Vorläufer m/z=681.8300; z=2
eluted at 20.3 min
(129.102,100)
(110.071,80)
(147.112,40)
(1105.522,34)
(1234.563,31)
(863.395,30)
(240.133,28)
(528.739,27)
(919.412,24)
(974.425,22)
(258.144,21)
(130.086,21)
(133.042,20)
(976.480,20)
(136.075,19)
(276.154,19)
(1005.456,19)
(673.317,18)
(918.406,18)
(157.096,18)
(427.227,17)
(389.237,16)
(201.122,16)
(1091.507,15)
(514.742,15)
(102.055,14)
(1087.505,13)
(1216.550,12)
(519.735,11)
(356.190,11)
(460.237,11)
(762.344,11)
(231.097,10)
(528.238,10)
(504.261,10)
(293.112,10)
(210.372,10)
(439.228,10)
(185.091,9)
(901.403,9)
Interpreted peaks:
147.112  y1+ +K
276.154  y2+ +E
389.237  y3+ +L
504.261  y4+ +D
762.344  y6+ +EE
863.395  y7+ +T
976.480  y8+ +L
1105.522  y9+ +E
1234.563  y10+ +E
258.144  b2+ +KE
974.425  b8+
1087.505  b9+ +L
1216.550  b10+ +E
129.102  y1-H2O+
130.086  y1-NH3+
240.133  b2-H2O+
673.317  parent-NH3++
231.097  int(TE)
102.055  immonium E
Proposed sequence: KEELTEEDLEK
Reliability: 0.99
Modified residues: none | Elemental formula: C57H95N13O25 | Mass error: -7.9 ppm | Share of listed intensity explained: 55% | Cleavage: one end was not made by the enzyme

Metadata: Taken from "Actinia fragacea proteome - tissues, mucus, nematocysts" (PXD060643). Sample organism: Actinia fragacea. Sample conditions: extract: SDT buffer protein extract, trypsin digest. Enzyme used for proteolysis: trypsin. How were the spectra acquired? On Q Exactive HF, using HCD.